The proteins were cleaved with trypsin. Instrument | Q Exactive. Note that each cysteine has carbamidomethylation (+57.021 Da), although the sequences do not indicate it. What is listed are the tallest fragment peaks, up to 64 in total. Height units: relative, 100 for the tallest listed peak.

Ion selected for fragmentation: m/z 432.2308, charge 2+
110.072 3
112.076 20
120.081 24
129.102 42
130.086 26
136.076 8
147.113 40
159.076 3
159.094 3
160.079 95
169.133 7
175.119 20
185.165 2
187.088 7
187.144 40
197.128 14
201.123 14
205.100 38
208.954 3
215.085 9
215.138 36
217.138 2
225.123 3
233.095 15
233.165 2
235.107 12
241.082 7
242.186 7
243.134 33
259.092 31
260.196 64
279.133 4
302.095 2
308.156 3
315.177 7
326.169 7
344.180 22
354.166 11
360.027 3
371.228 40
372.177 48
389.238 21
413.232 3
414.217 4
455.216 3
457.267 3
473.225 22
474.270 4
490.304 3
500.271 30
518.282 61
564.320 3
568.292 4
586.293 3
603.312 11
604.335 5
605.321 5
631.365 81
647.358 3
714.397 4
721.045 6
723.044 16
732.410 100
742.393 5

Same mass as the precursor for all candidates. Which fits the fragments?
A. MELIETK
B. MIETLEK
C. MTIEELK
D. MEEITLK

C, namely MTIEELK.

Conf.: confident, 99%
Peaks accounted for:
129.102: y1-H2O
130.086: y1-NH3
147.113: y1
187.144: int(TI-CO)
197.128: int(TI-H2O)
205.100: a2
215.085: b2-H2O
215.138: int(TI)
225.123: int(IE-H2O)
233.095: b2
241.082: int(EE-H2O)
242.186: y2-H2O
243.134: int(IE)
259.092: int(EE)
260.196: y2
326.169: int(TIE-H2O)
344.180: int(TIE)
354.166: int(IEE-H2O)
371.228: y3-H2O
372.177: int(IEE)
389.238: y3
473.225: int(TIEE)
500.271: y4-H2O
518.282: y4
631.365: y5
714.397: y6-H2O
732.410: y6